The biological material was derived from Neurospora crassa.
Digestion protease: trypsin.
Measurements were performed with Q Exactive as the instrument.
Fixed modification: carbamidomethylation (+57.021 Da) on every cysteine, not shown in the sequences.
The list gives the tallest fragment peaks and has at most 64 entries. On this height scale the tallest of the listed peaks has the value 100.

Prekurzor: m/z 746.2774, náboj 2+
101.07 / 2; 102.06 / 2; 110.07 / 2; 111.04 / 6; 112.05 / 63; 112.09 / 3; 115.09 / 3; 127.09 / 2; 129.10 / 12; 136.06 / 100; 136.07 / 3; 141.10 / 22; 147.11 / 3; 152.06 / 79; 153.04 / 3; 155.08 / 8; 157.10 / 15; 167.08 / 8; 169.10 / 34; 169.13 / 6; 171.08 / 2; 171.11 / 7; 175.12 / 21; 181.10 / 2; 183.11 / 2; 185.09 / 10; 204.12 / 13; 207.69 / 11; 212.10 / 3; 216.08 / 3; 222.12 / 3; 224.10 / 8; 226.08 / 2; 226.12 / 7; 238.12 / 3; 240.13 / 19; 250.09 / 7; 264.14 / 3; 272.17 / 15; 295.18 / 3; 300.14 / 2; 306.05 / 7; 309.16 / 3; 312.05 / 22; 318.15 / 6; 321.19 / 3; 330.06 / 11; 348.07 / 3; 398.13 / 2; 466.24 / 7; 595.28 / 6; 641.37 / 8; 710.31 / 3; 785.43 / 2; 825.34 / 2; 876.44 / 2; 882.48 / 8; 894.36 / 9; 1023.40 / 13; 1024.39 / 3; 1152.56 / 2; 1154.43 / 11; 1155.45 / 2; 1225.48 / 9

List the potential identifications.
APAMES(ph)DDEYQR (99%)

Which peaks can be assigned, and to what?
imm. Q 101.07
imm. E 102.06
imm. R-NH3 112.09
imm. Y 136.07
a2 141.10
b2 169.10
y1 175.12
b3-H2O 222.12
b3 240.13
internal PAM 300.14
y3 466.24
y4 595.28
y5 710.31
y6 825.34
y7-H3PO4 894.36
y8-H3PO4 1023.40
y10-H3PO4 1225.48

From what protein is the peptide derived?
glucan 1,3-beta-glucosidase (NCU03914, Q1K5Z7), residues 248 to 259.

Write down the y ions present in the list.
y1, y3, y4, y5 and y6.

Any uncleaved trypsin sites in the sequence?
No missed cleavages.